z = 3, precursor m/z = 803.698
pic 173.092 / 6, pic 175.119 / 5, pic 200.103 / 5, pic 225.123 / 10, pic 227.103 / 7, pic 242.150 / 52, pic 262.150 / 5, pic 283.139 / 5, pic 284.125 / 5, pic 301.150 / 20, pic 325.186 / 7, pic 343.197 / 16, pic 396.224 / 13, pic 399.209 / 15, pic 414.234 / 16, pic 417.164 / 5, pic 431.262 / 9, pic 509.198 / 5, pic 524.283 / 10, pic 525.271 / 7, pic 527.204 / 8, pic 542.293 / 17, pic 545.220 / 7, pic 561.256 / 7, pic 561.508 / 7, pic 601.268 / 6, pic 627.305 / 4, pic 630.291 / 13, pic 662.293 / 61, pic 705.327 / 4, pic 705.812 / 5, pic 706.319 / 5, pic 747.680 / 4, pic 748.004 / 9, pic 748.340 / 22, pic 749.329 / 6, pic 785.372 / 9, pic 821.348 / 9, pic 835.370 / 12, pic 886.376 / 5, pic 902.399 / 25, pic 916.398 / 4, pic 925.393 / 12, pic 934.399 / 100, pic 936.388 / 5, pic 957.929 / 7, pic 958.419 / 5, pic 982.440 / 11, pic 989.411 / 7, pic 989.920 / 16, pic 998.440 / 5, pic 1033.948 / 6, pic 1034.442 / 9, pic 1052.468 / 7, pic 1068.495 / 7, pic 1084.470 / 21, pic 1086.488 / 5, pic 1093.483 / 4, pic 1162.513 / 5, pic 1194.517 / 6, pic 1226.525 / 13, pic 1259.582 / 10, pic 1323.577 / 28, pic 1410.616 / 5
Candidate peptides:
  LQTAQPEGSSSPPM(+15.99)FSFSDHSR, 0.99
Modified residues: oxidation on M14
Molecular formula: C102H153N29O37S
Explained intensity: 83%
Bonds covered: 16 of 21
Protein: Structure-specific endonuclease subunit SLX4 (SLX4, Q8IY92)
Position in protein: 373-394
Organism: Homo sapiens
What each peak is:
- 173.092: int(TA)
- 175.119: y1
- 200.103: int(AQ)
- 225.123: b2-NH3
- 227.103: int(PE)
- 242.150: b2
- 262.150: y2
- 283.139: int(QTA-H2O)
- 284.125: int(PEG)
- 301.150: int(QTA)
- 325.186: b3-H2O
- 343.197: b3
- 396.224: b4-H2O
- 399.209: y3
- 414.234: b4
- 524.283: b5-H2O
- 525.271: b5-NH3
- 542.293: b5
- 545.220: int(PEGSSS)
- 601.268: y5
- 630.291: y11-CH4SO²⁺
- 662.293: y11²⁺
- 705.812: y12²⁺
- 706.319: y12²⁺ iso1
- 748.340: y6
- 749.329: y13²⁺
- 821.348: y15²⁺
- 835.370: y7
- 902.399: y17-CH4SO²⁺
- 925.393: y17-H2O²⁺
- 934.399: y17²⁺
- 982.440: y8
- 989.920: y18-NH3²⁺
- 1033.948: y19²⁺
- 1034.442: y19²⁺ iso1
- 1052.468: y20-CH4SO²⁺
- 1068.495: b11-H2O
- 1084.470: y20²⁺
- 1226.525: y10
- 1259.582: y11-CH4SO
- 1323.577: y11
- 1410.616: y12

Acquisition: The origin of the sample is Homo sapiens. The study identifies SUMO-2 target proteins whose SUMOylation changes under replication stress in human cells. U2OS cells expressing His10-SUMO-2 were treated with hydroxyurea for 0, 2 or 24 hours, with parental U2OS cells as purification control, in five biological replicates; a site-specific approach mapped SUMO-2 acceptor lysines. Experimental condition: strain: U2OS; treatment: hydroxyurea; time: 24 h; extract: His10-SUMO-2 conjugate purification (denaturing). Proteins were digested with trypsin. The peptide ions were fragmented by HCD.